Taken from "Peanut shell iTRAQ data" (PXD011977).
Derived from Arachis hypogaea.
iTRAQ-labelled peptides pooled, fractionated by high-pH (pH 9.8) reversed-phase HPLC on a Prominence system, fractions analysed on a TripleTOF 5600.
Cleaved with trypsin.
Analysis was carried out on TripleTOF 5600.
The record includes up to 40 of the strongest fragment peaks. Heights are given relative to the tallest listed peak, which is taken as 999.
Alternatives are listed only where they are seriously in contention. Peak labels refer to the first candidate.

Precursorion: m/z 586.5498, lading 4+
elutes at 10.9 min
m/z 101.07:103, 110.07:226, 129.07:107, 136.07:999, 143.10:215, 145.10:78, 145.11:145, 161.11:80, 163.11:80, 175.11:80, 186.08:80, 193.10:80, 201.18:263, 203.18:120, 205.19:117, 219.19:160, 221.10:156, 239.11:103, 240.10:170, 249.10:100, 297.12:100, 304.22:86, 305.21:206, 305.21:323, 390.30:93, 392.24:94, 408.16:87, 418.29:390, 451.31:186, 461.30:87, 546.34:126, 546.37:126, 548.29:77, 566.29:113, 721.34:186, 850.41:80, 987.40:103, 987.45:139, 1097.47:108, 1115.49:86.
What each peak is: imm. Q = 101.07, imm. H = 110.07, intact tag = 305.21, a1 = 390.30, b1 = 418.29, y7 = 721.34, y9 = 987.45, y10-H2O = 1097.47, y10 = 1115.49
Sequence: [+304.2054]-IQQGQQQIQHEGGEAMTR (confidence 60%)
Precursor neutral mass: 2342.170 Da